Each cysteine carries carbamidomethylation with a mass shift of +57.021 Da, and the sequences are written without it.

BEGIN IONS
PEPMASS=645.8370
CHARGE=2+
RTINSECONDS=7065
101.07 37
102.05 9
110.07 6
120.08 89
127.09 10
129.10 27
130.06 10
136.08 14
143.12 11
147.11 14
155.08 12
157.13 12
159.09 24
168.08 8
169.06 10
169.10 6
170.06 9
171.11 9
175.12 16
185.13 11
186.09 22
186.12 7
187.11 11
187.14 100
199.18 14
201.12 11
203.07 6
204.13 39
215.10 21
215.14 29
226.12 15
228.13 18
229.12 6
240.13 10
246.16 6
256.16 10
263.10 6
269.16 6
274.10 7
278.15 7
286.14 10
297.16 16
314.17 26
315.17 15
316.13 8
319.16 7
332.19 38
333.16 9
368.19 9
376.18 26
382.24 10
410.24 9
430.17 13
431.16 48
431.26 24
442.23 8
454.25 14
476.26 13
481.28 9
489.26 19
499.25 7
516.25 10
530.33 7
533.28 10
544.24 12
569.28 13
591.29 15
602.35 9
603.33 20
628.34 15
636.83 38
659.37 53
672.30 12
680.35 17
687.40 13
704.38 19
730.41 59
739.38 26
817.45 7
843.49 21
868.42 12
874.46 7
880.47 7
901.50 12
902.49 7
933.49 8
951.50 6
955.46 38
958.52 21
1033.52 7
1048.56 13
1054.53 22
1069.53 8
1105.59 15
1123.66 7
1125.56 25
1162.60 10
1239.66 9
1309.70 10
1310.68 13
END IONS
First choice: QGFDLAGLLGDGK
Match probability: 99%
Close rivals: n/a
Modifications: none
Chemical formula: C57H91N15O19
Calculated monoisotopic mass: 1289.6616 Da
Explained intensity: 40%
Residues whose order the peaks leave open: none
Identified fragments: 147.11 y_1, 204.13 y_2, 319.16 y_3, 376.18 y_4, 489.26 y_5, 602.35 y_6, 659.37 y_7, 730.41 y_8, 843.49 y_9, 958.52 y_10, 1105.59 y_11, 1162.60 y_12, 186.09 b_2, 333.16 b_3, 129.10 y_1-H2O, 186.12 y_2-H2O, 187.11 y_2-NH3, 168.08 b_2-H2O, 169.06 b_2-NH3, 316.13 b_3-NH3, 430.17 b_4-H2O, 431.16 b_4-NH3, 544.24 b_5-NH3, 672.30 b_7-NH3, 1069.53 b_11-H2O, 101.07 a_1, 636.83 prec-H2O^2+, 286.14 int. LGD, 120.08 F immonium
Apparently also in the isolation window: TLGPAAIALAVSEGLDAHAR (3+, m/z 645.02): 175.12 y_1, 215.14 b_2, 246.16 y_2, 454.25 y_4, 569.28 y_5, 739.38 y_7, 868.42 y_8, 955.46 y_9, 1054.53 y_10, 1125.56 y_11

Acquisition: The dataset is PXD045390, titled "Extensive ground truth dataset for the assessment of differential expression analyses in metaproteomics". The peptides come from proteins digested with trypsin. Fragmentation: HCD; instrument: Orbitrap Exploris 480.